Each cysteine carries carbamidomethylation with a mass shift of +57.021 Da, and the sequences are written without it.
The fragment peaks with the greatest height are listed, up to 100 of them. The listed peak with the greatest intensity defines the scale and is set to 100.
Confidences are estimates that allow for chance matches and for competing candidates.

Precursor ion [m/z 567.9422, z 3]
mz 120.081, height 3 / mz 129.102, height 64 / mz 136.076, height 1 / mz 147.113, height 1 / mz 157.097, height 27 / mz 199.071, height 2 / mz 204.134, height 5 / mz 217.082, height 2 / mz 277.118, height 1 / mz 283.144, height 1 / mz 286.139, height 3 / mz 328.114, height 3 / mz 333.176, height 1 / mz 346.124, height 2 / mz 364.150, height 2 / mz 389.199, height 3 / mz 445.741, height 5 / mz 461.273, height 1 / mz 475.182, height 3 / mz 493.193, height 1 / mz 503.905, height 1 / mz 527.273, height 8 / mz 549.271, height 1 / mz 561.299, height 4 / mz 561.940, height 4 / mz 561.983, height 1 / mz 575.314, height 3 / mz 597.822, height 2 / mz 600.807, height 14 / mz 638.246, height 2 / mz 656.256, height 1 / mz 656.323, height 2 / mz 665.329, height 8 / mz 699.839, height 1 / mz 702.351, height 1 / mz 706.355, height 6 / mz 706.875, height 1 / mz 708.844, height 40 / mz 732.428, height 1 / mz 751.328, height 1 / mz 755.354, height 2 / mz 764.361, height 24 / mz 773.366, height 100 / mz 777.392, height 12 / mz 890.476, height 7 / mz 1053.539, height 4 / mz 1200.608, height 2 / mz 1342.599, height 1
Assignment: GVESEFYLAMNKEGK (near certain, 99%)
Elemental formula: C75H116N18O25S; Theoretical neutral mass: 1700.8080 Da; Mass error: -1.9 ppm; Explained intensity: 94%; Measured neutral mass: 1700.805 Da
Matched peaks: y1 (147.113), y2 (204.134), y3 (333.176), y4 (461.273), y5 (575.314), y6 (706.355), y7 (777.392), y7 2+ (389.199), y8 (890.476), y8 2+ (445.741), y9 (1053.539), y9 2+ (527.273), y10 (1200.608), y10 2+ (600.807), y11 2+ (665.329), y12 2+ (708.844), y13 2+ (773.366), b2 (157.097), b3 (286.139), y11-H2O 2+ (656.323), y12-H2O 2+ (699.839), y13-H2O 2+ (764.361), a2 (129.102), prec-H2O 3+ (561.940), int ES-H2O (199.071), int ES (217.082), int EF (277.118), int ESE-H2O (328.114), int ESE (346.124), int SEF (364.150), int ESEF (493.193), imm(F) (120.081), imm(Y) (136.076)

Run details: Sample conditions: run type: standard. Fragmentation was carried out by HCD. Source: synthetic peptides.